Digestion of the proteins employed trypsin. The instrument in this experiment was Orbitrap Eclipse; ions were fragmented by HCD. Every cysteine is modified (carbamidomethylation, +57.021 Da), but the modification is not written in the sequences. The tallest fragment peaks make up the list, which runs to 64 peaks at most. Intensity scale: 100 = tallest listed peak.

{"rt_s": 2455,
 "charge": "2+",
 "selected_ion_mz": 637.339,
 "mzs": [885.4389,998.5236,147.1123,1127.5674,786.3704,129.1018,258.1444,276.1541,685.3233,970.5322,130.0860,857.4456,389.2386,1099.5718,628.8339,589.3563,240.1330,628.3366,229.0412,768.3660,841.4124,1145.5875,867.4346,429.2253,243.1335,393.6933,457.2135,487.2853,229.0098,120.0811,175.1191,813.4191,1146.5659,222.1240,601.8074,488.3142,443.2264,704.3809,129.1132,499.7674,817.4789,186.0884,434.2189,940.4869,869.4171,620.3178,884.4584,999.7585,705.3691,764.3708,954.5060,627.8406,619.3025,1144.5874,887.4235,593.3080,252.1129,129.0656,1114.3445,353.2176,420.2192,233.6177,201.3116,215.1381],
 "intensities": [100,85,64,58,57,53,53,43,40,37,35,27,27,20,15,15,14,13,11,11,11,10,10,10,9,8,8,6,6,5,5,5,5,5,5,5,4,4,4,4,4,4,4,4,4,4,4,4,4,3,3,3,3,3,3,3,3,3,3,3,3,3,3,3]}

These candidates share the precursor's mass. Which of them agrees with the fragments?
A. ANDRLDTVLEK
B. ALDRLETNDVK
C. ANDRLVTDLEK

A

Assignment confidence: confident, 99%
Assigned peaks: 129.1018 y1-H2O, 129.1132 immonium R, 130.0860 y1-NH3, 147.1123 y1, 186.0884 b2, 215.1381 internal LE-CO, 243.1335 internal LE, 258.1444 y2-H2O, 276.1541 y2, 389.2386 y3, 393.6933 b7^2+, 434.2189 b8-H2O^2+, 443.2264 b8^2+, 457.2135 b4, 487.2853 y8^2+, 488.3142 y4, 499.7674 b9^2+, 589.3563 y5, 593.3080 y10-NH3^2+, 628.3366 parent-H2O^2+, 628.8339 parent-NH3^2+, 685.3233 b6, 704.3809 y6, 768.3660 b7-H2O, 786.3704 b7, 857.4456 a8, 867.4346 b8-H2O, 885.4389 b8, 970.5322 a9, 998.5236 b9, 1099.5718 a10, 1127.5674 b10